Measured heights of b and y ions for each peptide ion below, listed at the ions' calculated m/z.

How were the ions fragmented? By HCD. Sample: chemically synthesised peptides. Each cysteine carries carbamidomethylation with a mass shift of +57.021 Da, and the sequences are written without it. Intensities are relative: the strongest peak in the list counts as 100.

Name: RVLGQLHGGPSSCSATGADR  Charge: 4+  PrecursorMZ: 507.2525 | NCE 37
175.119 / 39 [y(1)]
181.095 / 2 [y(3)^2+]
256.177 / 5 [b(2)]
260.130 / 6 [y(5)^2+]
290.146 / 5 [y(2)]
306.847 / 2 [b(9)^3+]
361.183 / 9 [y(3)]
369.261 / 4 [b(3)]
402.746 / 18 [b(7)^2+]
418.204 / 61 [y(4)]
426.282 / 4 [b(4)]
431.256 / 24 [b(8)^2+]
459.767 / 100 [b(9)^2+]
508.293 / 9 [b(10)^2+]
519.252 / 78 [y(5)]
551.809 / 31 [b(11)^2+]
554.341 / 17 [b(5)]
590.289 / 23 [y(6)]
595.325 / 8 [b(12)^2+]
667.425 / 33 [b(6)]
675.341 / 3 [b(13)^2+]
677.321 / 27 [y(7)]
804.484 / 23 [b(7)]
861.505 / 7 [b(8)]
918.527 / 12 [b(9)]

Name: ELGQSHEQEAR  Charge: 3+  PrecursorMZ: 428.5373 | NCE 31
175.119 / 21 [y(1)]
246.156 / 22 [y(2)]
375.199 / 7 [y(3)]
385.183 / 51 [y(6)^2+]
428.699 / 100 [y(7)^2+]
503.257 / 29 [y(4)]
521.239 / 98 [y(9)^2+]
632.300 / 69 [y(5)]
769.359 / 21 [y(6)]
856.391 / 9 [y(7)]

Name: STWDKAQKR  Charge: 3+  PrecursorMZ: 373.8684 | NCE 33
175.119 / 100 [y(1)]
189.087 / 28 [b(2)]
251.658 / 6 [y(4)^2+]
303.214 / 15 [y(2)]
315.706 / 50 [y(5)^2+]
373.219 / 70 [y(6)^2+]
431.272 / 31 [y(3)]
466.259 / 68 [y(7)^2+]
502.310 / 97 [y(4)]
516.783 / 12 [y(8)^2+]
630.405 / 40 [y(5)]
745.432 / 82 [y(6)]

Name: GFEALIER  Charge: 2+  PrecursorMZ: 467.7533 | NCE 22
175.119 / 7 [y(1)]
205.097 / 77 [b(2)]
265.668 / 3 [y(4)^2+]
301.187 / 1 [y(5)^2+]
304.162 / 26 [y(2)]
334.140 / 27 [b(3)]
365.708 / 7 [y(6)^2+]
405.177 / 20 [b(4)]
417.246 / 52 [y(3)]
439.243 / 5 [y(7)^2+]
518.261 / 12 [b(5)]
530.330 / 52 [y(4)]
601.367 / 86 [y(5)]
631.345 / 3 [b(6)]
730.409 / 100 [y(6)]
760.388 / 1 [b(7)]

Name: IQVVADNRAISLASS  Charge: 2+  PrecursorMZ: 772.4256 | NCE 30
106.050 / 2 [y(1)]
193.082 / 13 [y(2)]
242.150 / 100 [b(2)]
264.119 / 5 [y(3)]
341.218 / 42 [b(3)]
377.203 / 1 [y(4)]
440.287 / 6 [b(4)]
448.751 / 1 [b(8)^2+]
464.235 / 3 [y(5)]
484.270 / 8 [b(9)^2+]
511.324 / 2 [b(5)]
540.812 / 4 [b(10)^2+]
577.319 / 1 [y(6)]
584.328 / 10 [b(11)^2+]
626.351 / 1 [b(6)]
640.870 / 2 [b(12)^2+]
676.388 / 1 [b(13)^2+]
740.394 / 3 [b(7)]
804.457 / 1 [y(8)]
896.495 / 3 [b(8)]
918.500 / 12 [y(9)]
967.532 / 7 [b(9)]
1033.527 / 10 [y(10)]
1080.616 / 21 [b(10)]
1104.564 / 24 [y(11)]
1167.648 / 11 [b(11)]
1203.633 / 30 [y(12)]
1280.732 / 7 [b(12)]
1302.701 / 35 [y(13)]
1351.769 / 6 [b(13)]
1430.760 / 1 [y(14)]

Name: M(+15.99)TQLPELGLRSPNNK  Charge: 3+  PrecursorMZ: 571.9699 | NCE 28
147.113 / 2 [y(1)]
249.090 / 12 [b(2)]
261.156 / 1 [y(2)]
377.149 / 9 [b(3)]
443.249 / 1 [y(8)^2+]
472.251 / 1 [y(4)]
490.233 / 5 [b(4)]
499.791 / 7 [y(9)^2+]
559.283 / 1 [y(5)]
564.312 / 2 [y(10)^2+]
612.838 / 100 [y(11)^2+]
669.380 / 35 [y(12)^2+]
715.385 / 1 [y(6)]
716.328 / 1 [b(6)]
727.377 / 1 [b(13)^2+]
733.410 / 23 [y(13)^2+]
783.934 / 9 [y(14)^2+]
828.469 / 1 [y(7)]
885.490 / 3 [y(8)]
998.574 / 2 [y(9)]
1127.617 / 1 [y(10)]
1224.670 / 5 [y(11)]
1337.754 / 1 [y(12)]

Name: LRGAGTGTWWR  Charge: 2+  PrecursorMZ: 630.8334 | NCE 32
175.119 / 60 [y(1)]
270.192 / 17 [b(2)]
361.198 / 5 [y(2)]
547.278 / 4 [y(3)]
574.291 / 19 [y(10)^2+]
648.325 / 4 [y(4)]
705.347 / 13 [y(5)]
714.389 / 25 [b(8)]
806.394 / 5 [y(6)]
863.416 / 22 [y(7)]
900.469 / 45 [b(9)]
934.453 / 11 [y(8)]
991.474 / 100 [y(9)]
1086.548 / 22 [b(10)]

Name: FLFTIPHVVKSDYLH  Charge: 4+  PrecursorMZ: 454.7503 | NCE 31
156.077 / 47 [y(1)]
261.160 / 16 [b(2)]
269.161 / 5 [y(2)]
317.645 / 1 [y(5)^2+]
366.529 / 2 [y(9)^3+]
381.693 / 2 [y(6)^2+]
398.880 / 9 [y(10)^3+]
408.228 / 1 [b(3)]
431.227 / 2 [y(7)^2+]
432.224 / 5 [y(3)]
436.575 / 1 [y(11)^3+]
480.761 / 2 [y(8)^2+]
519.280 / 2 [y(13)^3+]
547.251 / 2 [y(4)]
549.291 / 26 [y(9)^2+]
597.817 / 100 [y(10)^2+]
634.283 / 8 [y(5)]
654.359 / 14 [y(11)^2+]
704.883 / 14 [y(12)^2+]
762.378 / 7 [y(6)]
778.417 / 4 [y(13)^2+]
861.446 / 13 [y(7)]
960.515 / 10 [y(8)]
1097.574 / 2 [y(9)]
1194.627 / 4 [y(10)]

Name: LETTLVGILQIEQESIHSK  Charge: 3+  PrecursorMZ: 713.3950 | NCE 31
147.113 / 26 [y(1)]
234.145 / 21 [y(2)]
243.134 / 100 [b(2)]
344.182 / 15 [b(3)]
371.204 / 47 [y(3)]
445.229 / 6 [b(4)]
484.288 / 7 [y(4)]
535.777 / 4 [y(9)^2+]
558.313 / 5 [b(5)]
571.320 / 34 [y(5)]
599.807 / 12 [y(10)^2+]
656.349 / 28 [y(11)^2+]
657.382 / 4 [b(6)]
700.362 / 22 [y(6)]
712.891 / 42 [y(12)^2+]
714.403 / 6 [b(7)]
741.402 / 50 [y(13)^2+]
790.936 / 51 [y(14)^2+]
828.421 / 39 [y(7)]
847.478 / 19 [y(15)^2+]
898.002 / 14 [y(16)^2+]
948.525 / 31 [y(17)^2+]
957.464 / 85 [y(8)]
1070.548 / 73 [y(9)]
1198.606 / 57 [y(10)]
1311.690 / 63 [y(11)]
1424.774 / 6 [y(12)]
1481.796 / 26 [y(13)]
1580.864 / 4 [y(14)]

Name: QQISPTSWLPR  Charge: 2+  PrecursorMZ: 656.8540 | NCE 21
175.119 / 3 [y(1)]
257.124 / 29 [b(2)]
272.172 / 52 [y(2)]
370.208 / 15 [b(3)]
385.256 / 21 [y(3)]
428.737 / 31 [y(7)^2+]
457.241 / 10 [b(4)]
472.253 / 29 [y(8)^2+]
528.795 / 4 [y(9)^2+]
571.335 / 8 [y(4)]
592.825 / 2 [y(10)^2+]
658.367 / 13 [y(5)]
742.373 / 1 [b(7)]
759.415 / 6 [y(6)]
856.468 / 100 [y(7)]
928.452 / 1 [b(8)]
943.500 / 58 [y(8)]
1041.536 / 5 [b(9)]
1056.584 / 37 [y(9)]
1138.589 / 2 [b(10)]

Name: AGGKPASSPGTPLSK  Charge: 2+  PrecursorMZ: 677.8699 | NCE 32
147.113 / 4 [y(1)]
234.145 / 14 [y(2)]
314.182 / 16 [b(4)]
411.235 / 3 [b(5)]
444.282 / 33 [y(4)]
482.272 / 3 [b(6)]
521.282 / 7 [y(11)^2+]
569.304 / 3 [b(7)]
585.330 / 5 [y(12)^2+]
613.841 / 3 [y(13)^2+]
656.336 / 6 [b(8)]
699.404 / 26 [y(7)]
786.436 / 6 [y(8)]
873.468 / 8 [y(9)]
911.458 / 5 [b(11)]
944.505 / 7 [y(10)]
1041.557 / 100 [y(11)]
1121.595 / 3 [b(13)]

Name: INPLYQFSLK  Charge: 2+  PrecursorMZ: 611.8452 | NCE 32
147.113 / 8 [y(1)]
228.134 / 40 [b(2)]
260.197 / 4 [y(2)]
325.187 / 6 [b(3)]
347.229 / 8 [y(3)]
438.271 / 1 [b(4)]
449.755 / 1 [y(7)^2+]
494.297 / 20 [y(4)]
498.282 / 83 [y(8)^2+]
555.303 / 3 [y(9)^2+]
622.356 / 17 [y(5)]
785.419 / 82 [y(6)]
898.503 / 33 [y(7)]
995.556 / 100 [y(8)]
1109.599 / 4 [y(9)]